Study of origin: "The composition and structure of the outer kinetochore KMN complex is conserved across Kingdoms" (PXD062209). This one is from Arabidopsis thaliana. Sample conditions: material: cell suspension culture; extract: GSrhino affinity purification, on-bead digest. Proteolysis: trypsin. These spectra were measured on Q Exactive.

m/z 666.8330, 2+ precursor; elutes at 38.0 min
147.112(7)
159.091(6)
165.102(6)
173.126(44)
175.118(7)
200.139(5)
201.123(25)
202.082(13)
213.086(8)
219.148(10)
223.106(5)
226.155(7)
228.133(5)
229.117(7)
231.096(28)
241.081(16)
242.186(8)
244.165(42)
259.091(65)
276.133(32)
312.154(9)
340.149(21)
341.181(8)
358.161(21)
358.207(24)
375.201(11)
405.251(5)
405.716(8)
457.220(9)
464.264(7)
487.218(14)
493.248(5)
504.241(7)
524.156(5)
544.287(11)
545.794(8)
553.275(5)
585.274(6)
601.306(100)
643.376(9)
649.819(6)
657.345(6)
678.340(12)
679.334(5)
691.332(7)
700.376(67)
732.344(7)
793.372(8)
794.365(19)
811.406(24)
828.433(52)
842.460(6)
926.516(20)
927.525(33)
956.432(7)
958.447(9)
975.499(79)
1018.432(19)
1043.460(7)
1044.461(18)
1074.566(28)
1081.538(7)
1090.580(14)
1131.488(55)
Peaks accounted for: 147.11 = y1, 244.17 = y2, 358.21 = y3, 544.29 = y4, 601.31 = y5, 700.38 = y6, 828.43 = y7, 975.50 = y8, 1074.57 = y9, 259.09 = b2, 358.16 = b3, 732.34 = b6, 226.16 = y2-H2O, 341.18 = y3-NH3, 811.41 = y7-NH3, 241.08 = b2-H2O, 340.15 = b3-H2O, 487.22 = b4-H2O, 231.10 = a2, 200.14 = int. QV-CO, 201.12 = int. EV-CO, 228.13 = int. QV, 229.12 = int. EV, 276.13 = int. FQ, 375.20 = int. VFQ, 457.22 = int. VGWN, 504.24 = int. EVFQ, 159.09 = immonium W
What it could be:
1. EEVFQVGWNPK, 0.99
Modified residues: none; Formula: C62H89N15O18; Monoisotopic mass: 1331.6510 Da; Precursor error: +0.3 ppm; Explained intensity: 63%; Backbone bonds with an ion: 9 of 10; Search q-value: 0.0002; From protein: Histone-binding protein MSI1 (MSI1, O22467); Position in protein: 318-328; Organism: Arabidopsis thaliana; Precursor neutral mass: 1331.651 Da; Residues whose order the peaks leave open: none